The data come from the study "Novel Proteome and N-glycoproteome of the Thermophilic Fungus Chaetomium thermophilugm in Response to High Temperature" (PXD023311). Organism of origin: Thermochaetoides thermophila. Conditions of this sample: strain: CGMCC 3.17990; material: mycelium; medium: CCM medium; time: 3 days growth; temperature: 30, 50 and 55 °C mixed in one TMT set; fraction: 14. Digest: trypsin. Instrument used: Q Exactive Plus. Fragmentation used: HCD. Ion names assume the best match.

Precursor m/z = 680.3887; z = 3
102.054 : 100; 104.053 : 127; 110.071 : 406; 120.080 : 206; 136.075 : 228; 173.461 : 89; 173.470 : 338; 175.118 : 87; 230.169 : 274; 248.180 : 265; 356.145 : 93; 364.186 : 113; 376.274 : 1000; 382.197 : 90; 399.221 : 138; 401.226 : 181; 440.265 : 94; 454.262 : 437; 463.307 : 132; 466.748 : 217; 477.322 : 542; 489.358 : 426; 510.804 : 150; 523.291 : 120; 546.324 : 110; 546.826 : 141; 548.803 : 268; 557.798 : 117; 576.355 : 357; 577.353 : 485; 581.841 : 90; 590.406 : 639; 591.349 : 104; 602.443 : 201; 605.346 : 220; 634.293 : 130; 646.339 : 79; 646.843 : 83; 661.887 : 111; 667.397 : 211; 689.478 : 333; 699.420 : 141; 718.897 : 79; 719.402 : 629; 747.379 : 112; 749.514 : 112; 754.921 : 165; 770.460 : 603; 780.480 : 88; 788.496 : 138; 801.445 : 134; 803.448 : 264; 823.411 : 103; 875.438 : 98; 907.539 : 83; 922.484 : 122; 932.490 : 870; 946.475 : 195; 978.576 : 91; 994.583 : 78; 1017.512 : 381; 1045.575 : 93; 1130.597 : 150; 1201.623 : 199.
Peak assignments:
  376.274 y1 +K[+229.1629]
  477.322 y2 +T
  590.406 y3 +L
  689.478 y4 +V
  907.539 y6 +SM
  994.583 y7 +S
  577.353 b3 +[+229.1629]-VFT
  803.448 b5 +PE
  932.490 b6 +E
  1045.575 b7 +I
  1201.623 b9-H2O
  356.145 internal-PEE
  102.054 immonium E
  104.053 immonium M
  120.080 immonium F
  230.169 whole tag
Top candidate: [+229.1629]-VFTPEEISSMVLTK[+229.1629]
Posterior probability: 99%
PTMs: a TMT 6/10/11-plex tag on the N-terminus and a TMT 6/10/11-plex tag on K14 | Precursor mass error: +0.8 ppm | Explained intensity: 37% | Bonds covered: 9 of 13 | Protein's organism: Chaetomium thermophilum | Observed mass: 2038.144 Da | Order not shown by the fragments: V1-T3, P4-E5, S9-M10